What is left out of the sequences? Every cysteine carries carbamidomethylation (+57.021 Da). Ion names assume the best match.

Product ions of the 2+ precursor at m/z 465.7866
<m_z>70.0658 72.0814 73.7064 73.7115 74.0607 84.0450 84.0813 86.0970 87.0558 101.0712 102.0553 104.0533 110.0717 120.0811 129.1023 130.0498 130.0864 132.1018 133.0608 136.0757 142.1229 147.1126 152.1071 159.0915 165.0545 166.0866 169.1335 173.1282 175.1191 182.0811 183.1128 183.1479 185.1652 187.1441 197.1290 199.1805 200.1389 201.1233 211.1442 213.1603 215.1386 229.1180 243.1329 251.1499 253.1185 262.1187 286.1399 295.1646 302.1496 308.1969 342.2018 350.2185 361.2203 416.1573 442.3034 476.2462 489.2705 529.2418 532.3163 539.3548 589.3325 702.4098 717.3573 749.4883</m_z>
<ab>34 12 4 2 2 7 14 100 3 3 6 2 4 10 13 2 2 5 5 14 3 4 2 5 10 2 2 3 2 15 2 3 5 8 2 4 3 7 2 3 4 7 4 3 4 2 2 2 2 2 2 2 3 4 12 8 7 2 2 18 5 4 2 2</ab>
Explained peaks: y1 (182.08), y2 (295.16), y4 (489.27), b4 (442.30), b5 (539.35), b7 (749.49), int. VP-CO (169.13), int. TV-CO (173.13), int. TV-H2O (183.11), int. PL-CO (183.15), int. LT-CO (187.14), int. VP (197.13), int. TV (201.12), int. PL (211.14), int. LT (215.14), int. PPL (308.20), imm(P) (70.07), imm(V) (72.08), imm(T) (74.06), imm(K-NH3) (84.08), imm(L/I) (86.10), imm(Y) (136.08)
Call: KLTVPPLY (high)
PTMs: none
Calculated monoisotopic mass: 929.5586 Da
Explained intensity: 61%
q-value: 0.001
Precursor neutral mass: 929.559 Da

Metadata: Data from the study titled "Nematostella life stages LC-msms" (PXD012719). This one is from Nematostella vectensis. Cleaved with trypsin. Which instrument? Q Exactive. Multiply charged fragments may be listed at their singly charged m/z, since the data were charge-deconvoluted.